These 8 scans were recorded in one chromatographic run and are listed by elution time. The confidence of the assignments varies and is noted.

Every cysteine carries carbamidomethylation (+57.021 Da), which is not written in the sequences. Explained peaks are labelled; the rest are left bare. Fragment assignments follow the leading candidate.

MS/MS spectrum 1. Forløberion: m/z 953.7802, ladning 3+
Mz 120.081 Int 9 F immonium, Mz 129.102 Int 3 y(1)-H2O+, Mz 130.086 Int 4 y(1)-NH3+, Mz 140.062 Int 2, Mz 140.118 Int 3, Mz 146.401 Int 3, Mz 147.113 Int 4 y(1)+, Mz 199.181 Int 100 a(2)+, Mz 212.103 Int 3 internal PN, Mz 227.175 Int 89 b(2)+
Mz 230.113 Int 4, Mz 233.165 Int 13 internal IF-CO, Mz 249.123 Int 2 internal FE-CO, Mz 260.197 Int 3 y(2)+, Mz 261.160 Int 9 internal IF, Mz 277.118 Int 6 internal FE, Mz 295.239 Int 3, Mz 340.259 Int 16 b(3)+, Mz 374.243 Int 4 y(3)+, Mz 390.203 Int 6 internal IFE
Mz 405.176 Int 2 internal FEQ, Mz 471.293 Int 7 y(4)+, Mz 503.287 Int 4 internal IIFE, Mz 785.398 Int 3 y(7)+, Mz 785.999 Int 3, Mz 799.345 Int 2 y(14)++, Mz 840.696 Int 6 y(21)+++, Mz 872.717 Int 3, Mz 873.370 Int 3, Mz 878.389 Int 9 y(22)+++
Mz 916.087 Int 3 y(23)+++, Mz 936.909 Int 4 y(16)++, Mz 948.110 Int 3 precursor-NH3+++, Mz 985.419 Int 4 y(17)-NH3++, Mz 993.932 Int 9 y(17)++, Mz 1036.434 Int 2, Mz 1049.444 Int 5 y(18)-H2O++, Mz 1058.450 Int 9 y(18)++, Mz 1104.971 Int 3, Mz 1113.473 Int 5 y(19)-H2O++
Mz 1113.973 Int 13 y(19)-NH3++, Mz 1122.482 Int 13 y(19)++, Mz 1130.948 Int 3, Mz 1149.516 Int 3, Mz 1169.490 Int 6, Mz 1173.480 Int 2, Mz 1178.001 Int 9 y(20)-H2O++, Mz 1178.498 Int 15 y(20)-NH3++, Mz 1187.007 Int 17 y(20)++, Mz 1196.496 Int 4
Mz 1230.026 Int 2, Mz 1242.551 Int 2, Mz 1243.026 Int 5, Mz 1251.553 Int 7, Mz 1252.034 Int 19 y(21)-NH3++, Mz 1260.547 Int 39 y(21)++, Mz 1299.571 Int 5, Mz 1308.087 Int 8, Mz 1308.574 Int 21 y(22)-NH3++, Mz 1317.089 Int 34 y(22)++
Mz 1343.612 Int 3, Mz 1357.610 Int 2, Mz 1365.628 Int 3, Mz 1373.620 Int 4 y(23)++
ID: IIIFEQENFQGHSHELNGPCPNLK with a calcium ion in place of two protons (+37.947 Da); the site is not settled, 90%

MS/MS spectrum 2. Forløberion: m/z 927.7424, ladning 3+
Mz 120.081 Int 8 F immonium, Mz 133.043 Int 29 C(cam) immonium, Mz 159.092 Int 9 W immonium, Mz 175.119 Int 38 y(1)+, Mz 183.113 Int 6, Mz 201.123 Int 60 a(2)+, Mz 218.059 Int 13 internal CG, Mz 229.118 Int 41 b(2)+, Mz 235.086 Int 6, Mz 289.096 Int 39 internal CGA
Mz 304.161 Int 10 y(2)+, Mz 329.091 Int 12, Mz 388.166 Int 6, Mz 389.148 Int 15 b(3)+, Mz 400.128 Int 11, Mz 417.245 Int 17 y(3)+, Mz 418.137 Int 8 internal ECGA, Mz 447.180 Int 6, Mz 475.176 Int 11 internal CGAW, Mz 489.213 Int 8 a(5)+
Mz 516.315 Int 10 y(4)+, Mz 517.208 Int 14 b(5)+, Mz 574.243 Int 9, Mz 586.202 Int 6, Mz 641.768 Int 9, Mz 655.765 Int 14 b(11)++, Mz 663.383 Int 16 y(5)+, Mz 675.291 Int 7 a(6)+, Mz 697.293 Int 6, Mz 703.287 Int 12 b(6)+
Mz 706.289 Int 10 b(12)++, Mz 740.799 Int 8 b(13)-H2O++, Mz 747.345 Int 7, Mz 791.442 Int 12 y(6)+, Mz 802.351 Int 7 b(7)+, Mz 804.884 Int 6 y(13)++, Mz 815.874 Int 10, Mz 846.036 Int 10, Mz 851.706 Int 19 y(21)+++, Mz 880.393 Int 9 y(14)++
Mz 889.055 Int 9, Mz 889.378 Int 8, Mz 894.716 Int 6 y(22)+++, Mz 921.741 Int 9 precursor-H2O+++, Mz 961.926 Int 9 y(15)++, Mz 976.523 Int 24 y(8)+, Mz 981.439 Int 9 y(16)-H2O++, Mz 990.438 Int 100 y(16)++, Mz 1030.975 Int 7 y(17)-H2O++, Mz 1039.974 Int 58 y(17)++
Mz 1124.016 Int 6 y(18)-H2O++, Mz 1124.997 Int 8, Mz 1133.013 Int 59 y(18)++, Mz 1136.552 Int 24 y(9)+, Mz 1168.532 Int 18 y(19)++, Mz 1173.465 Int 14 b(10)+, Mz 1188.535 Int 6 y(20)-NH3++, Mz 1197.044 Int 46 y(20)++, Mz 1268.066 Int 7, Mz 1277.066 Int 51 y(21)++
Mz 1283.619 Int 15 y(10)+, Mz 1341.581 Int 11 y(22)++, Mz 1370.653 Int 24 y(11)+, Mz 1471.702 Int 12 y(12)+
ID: VECGAWVGYEHTSFCGQQFVLER plus a sodium ion in place of a proton (+21.982 Da), site not determined, 90%

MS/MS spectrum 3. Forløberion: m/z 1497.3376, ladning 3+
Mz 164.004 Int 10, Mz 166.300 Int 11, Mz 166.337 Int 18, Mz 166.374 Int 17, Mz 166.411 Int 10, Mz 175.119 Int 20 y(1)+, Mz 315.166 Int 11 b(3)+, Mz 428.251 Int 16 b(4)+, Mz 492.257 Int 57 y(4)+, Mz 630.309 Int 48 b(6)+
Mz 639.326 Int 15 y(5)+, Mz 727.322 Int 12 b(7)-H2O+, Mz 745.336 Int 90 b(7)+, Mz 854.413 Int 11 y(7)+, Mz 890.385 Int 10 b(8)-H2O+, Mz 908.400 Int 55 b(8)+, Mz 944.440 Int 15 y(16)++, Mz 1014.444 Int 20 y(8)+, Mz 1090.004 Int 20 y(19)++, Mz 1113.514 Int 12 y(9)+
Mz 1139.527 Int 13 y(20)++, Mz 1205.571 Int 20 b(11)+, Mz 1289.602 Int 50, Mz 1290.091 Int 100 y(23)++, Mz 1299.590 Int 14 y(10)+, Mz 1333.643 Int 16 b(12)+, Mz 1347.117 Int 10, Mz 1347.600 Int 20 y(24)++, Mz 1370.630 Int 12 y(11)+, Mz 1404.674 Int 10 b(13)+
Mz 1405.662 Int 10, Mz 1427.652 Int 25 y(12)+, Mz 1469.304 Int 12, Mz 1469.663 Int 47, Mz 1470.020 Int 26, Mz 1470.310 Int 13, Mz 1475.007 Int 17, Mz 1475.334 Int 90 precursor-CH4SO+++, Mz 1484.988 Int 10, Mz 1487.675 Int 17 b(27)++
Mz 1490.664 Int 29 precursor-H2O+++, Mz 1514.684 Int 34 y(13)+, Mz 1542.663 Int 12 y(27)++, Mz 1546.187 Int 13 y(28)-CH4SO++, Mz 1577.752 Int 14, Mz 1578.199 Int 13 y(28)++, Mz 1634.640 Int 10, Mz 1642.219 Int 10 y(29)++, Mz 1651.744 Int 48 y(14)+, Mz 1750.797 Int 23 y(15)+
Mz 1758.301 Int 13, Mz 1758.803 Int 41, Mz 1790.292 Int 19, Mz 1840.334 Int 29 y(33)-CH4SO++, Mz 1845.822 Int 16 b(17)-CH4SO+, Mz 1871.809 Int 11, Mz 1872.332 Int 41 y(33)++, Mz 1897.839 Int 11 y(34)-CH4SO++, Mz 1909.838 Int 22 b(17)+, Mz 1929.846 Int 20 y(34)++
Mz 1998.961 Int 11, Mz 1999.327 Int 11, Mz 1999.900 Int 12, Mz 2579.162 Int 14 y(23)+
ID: KGELSDDYPSLQAM[Oxidation]GWDGN[Deamidated]EVGSFHVHSGAWVCSQFPGYR selected as M+2, 90%

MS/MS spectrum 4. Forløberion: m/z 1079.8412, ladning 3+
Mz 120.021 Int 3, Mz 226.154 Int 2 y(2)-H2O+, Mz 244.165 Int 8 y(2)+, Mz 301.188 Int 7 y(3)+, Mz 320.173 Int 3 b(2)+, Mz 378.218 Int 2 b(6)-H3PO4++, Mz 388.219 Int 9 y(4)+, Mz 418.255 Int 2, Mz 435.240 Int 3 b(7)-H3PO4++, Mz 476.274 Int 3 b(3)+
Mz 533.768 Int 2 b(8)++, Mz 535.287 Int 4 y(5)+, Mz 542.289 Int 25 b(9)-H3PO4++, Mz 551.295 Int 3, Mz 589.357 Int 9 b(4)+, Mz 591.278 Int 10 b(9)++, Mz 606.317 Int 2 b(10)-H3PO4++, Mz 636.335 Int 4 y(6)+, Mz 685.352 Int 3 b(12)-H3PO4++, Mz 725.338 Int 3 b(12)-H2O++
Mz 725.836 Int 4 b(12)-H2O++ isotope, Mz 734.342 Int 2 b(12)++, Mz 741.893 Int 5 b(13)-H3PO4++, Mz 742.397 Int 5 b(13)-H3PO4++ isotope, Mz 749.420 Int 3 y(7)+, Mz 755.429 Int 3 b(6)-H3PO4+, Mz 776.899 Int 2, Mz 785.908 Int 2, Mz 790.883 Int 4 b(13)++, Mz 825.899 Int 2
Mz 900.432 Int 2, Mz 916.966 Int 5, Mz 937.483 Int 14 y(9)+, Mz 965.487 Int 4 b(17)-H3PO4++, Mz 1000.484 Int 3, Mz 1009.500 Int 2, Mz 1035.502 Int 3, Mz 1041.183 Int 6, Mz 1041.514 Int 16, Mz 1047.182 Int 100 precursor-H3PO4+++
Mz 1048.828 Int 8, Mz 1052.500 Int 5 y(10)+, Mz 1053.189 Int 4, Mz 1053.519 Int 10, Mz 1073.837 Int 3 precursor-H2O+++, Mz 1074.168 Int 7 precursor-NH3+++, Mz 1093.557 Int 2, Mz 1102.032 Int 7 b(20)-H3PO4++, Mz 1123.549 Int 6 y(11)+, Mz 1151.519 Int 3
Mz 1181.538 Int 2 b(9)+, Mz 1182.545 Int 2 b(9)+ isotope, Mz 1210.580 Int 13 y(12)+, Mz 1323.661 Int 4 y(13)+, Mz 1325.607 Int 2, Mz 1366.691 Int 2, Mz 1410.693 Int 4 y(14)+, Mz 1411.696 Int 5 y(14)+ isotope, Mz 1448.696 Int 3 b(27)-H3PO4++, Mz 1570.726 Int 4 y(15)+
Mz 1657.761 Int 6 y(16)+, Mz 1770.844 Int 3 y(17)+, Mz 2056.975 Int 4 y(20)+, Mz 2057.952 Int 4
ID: RYRLPS[Phospho]NVDQSALSCSLSADGMLTFSGPK, 98%

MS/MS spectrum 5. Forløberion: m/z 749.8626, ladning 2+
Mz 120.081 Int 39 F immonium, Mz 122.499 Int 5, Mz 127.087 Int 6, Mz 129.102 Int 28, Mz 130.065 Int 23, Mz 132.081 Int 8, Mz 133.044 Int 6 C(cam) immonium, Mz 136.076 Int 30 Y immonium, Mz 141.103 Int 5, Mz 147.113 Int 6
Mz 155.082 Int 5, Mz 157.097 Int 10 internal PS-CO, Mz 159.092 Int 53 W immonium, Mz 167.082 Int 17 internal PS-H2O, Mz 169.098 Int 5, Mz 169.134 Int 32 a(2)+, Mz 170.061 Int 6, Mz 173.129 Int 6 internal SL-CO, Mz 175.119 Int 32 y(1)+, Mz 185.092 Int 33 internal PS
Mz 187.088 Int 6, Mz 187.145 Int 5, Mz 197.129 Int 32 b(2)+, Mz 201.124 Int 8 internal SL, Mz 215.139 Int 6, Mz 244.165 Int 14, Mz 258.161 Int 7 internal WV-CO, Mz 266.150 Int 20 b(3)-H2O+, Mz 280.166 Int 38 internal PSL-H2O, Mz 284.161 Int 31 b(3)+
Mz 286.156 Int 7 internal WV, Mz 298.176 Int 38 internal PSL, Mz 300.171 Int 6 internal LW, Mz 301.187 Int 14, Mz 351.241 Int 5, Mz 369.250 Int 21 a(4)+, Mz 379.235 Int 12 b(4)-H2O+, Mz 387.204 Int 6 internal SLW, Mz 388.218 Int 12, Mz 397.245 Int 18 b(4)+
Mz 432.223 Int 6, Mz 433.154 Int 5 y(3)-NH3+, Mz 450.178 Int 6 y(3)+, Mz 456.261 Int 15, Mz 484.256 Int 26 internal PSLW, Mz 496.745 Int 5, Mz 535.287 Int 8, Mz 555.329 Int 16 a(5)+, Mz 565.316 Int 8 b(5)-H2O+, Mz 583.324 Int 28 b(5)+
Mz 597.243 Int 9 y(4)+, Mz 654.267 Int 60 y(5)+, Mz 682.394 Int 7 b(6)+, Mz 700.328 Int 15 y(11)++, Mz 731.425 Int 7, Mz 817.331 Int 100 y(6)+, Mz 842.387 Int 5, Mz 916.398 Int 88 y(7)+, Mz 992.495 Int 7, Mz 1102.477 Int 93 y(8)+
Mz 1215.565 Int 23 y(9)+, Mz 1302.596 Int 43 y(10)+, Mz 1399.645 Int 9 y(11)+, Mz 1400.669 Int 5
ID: VPSLWVYGFCDR, 99%

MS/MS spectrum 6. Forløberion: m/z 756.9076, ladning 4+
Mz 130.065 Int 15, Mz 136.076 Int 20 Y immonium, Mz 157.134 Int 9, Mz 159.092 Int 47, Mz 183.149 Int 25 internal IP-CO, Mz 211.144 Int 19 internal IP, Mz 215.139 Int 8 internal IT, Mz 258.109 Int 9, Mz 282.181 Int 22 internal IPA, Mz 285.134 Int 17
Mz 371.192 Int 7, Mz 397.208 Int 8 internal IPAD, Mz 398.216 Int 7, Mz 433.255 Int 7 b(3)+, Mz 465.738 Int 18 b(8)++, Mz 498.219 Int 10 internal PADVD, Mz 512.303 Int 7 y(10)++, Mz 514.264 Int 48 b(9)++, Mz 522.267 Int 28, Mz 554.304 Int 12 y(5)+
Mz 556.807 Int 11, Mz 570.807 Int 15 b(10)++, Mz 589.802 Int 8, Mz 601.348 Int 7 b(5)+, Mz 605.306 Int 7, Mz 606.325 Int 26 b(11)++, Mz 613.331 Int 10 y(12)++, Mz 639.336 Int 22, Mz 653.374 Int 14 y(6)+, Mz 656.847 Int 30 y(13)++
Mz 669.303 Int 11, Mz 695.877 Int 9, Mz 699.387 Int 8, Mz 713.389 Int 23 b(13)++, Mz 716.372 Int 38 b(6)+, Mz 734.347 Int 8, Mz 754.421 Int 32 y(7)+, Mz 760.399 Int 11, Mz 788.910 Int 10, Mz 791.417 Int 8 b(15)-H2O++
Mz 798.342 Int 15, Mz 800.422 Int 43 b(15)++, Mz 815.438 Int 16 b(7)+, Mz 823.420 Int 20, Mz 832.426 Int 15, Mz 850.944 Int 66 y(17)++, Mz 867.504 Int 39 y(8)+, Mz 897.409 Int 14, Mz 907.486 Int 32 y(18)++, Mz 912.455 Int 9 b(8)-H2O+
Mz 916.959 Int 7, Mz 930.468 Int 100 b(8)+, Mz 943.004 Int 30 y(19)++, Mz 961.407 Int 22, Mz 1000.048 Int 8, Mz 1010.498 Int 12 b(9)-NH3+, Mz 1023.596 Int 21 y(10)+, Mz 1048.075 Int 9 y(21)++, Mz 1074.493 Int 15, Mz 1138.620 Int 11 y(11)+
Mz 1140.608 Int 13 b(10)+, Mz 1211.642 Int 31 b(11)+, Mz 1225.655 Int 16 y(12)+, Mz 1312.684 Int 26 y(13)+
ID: YRIPADVDPLAITSSLSSDGVLTVN[Ammonia-loss]GPRK, 70%; else none of these, 30%

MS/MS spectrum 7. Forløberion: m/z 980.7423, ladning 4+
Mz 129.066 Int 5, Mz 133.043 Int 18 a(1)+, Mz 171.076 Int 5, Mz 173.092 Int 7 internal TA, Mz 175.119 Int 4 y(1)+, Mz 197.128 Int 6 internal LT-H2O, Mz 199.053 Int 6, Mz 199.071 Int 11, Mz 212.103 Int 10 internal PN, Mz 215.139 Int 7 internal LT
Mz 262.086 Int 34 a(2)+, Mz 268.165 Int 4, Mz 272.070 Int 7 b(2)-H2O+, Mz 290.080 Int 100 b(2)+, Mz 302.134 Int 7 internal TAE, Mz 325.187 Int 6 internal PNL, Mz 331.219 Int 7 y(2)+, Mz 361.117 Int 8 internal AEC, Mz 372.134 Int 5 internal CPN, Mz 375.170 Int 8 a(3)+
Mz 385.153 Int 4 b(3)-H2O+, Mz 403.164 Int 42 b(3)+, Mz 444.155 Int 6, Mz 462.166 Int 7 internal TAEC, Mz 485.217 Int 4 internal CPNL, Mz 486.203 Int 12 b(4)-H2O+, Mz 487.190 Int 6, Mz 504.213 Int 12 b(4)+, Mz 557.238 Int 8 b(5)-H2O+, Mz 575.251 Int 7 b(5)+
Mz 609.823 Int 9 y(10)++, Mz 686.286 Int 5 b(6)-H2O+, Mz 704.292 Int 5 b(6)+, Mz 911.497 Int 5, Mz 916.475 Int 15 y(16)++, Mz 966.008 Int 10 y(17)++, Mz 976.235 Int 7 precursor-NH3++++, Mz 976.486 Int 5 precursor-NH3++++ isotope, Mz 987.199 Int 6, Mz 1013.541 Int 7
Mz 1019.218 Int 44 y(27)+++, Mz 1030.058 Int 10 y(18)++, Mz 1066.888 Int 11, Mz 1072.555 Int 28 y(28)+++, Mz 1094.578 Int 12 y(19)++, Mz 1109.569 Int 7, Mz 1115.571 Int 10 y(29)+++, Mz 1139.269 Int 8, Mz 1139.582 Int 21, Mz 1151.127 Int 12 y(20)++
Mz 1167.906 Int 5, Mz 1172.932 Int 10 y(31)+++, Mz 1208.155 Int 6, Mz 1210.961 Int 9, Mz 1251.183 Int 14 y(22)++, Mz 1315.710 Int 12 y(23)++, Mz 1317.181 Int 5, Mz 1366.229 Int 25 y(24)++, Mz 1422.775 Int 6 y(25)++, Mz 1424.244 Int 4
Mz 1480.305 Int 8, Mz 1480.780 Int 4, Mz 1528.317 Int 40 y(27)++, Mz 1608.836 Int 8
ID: CELTAECPNLTESLLEKVGSIQVESGPWLAFERR selected as M+1, 99%

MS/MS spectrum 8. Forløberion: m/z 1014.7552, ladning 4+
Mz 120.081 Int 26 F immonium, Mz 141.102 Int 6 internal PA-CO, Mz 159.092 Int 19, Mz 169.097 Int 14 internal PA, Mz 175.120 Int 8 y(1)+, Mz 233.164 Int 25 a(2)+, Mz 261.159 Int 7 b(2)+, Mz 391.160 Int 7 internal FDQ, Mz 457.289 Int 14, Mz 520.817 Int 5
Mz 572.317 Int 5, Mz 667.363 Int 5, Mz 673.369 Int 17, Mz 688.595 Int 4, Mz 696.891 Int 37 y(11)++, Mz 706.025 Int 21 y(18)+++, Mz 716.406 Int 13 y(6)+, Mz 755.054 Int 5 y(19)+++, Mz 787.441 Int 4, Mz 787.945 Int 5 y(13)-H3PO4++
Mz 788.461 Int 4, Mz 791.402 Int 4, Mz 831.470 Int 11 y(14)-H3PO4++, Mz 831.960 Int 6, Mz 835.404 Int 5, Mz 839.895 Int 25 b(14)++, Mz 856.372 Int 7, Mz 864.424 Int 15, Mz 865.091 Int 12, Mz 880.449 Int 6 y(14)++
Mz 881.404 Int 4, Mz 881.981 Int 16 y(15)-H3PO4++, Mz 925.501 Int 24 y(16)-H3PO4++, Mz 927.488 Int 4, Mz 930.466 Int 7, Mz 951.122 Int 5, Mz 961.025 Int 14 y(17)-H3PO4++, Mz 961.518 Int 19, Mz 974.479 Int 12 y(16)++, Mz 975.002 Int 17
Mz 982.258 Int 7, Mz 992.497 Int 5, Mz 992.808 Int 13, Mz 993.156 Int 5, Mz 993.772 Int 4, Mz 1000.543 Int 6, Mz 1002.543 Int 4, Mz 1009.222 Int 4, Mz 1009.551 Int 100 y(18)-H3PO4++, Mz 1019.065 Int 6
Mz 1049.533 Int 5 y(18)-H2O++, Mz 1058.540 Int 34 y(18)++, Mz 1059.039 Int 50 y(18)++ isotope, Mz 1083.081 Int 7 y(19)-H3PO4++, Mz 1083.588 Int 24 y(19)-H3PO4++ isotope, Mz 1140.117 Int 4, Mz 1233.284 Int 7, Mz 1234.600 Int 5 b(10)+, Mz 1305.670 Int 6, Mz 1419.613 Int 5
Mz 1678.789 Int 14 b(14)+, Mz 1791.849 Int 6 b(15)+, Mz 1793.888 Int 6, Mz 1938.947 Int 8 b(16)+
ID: LFDQFFGEHLLESDLFPASTSLS[Phospho]PFYLRPPSFLR selected as M+2, 85%; else none of these, 15%

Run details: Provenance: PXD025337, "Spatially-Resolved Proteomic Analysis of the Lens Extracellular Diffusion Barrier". The biological source of the sample is Bos taurus. Conditions of this sample: material: lens cortex (laser capture microdissected). Digestion protease: trypsin. Run on Q Exactive Plus, fragmented with HCD.